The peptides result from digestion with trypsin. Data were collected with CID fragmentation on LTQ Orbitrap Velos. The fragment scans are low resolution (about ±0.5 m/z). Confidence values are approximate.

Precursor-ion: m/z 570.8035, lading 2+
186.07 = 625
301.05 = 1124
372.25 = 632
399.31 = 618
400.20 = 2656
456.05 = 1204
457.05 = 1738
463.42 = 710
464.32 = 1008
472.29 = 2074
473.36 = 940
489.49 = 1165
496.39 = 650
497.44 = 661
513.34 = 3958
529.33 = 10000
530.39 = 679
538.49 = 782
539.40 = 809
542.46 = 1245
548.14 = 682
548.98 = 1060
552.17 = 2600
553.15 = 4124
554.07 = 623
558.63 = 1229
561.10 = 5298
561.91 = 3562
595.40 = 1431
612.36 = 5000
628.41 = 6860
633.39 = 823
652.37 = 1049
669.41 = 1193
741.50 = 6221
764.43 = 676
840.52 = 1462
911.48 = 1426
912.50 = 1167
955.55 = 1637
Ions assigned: 529.33 -> y5; 628.41 -> y6; 741.50 -> y7; 612.36 -> b6; 513.34 -> b5; 400.20 -> b4; 472.29 -> y4; 955.55 -> y9; 840.52 -> y8; 595.40 -> b6-NH3; 669.41 -> b7; 301.05 -> b3; 652.37 -> b7-NH3; 530.39 -> y5 M+1; 496.39 -> b5-NH3; 372.25 -> a4; 186.07 -> b2
Interpretation: NADVIVGPEAR
How sure: confident, 99%
Chemical formula: C48H81N15O17
Calculated mass: 1139.5935 Da
Precursor error: -0.9 ppm
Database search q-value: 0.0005
Observed mass: 1139.592 Da
Order not fixed by the main ion series: N1-A2, P8-R11